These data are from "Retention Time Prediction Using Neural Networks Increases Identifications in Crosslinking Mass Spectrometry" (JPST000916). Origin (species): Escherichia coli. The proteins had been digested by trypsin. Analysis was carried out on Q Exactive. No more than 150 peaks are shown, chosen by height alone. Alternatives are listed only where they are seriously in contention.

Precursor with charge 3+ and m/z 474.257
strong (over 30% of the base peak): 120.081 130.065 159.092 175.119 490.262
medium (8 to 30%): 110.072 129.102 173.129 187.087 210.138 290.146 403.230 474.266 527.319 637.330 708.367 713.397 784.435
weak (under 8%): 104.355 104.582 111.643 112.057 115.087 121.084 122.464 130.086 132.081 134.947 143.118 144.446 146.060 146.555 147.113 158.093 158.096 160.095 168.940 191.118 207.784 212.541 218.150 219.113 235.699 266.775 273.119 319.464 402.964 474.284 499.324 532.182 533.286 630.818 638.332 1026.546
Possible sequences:
1) KLDGLWAFSLDR (secure)
Mods: none | Calculated monoisotopic mass: 1419.7510 Da | Matched intensity: 60% | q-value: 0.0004 | Protein match: Beta-glucuronidase (uidA, P05804) | Organism: Escherichia coli | Neutral mass: 1419.749 Da | Order not shown by the fragments: K1-L5
Explained peaks: 120.081 F immonium, 159.092 W immonium, 490.262 y4, 175.119 y1, 637.330 y5, 784.435 b7, 527.319 b5, 708.367 y6, 290.146 y2, 713.397 b6, 403.230 y3, 638.332 y5 isotope, 273.119 y2-NH3, 191.118 internal-AF-CO, 499.324 a5, 160.095 W immonium isotope, 219.113 internal-AF, 158.093 y1-NH3, 121.084 F immonium isotope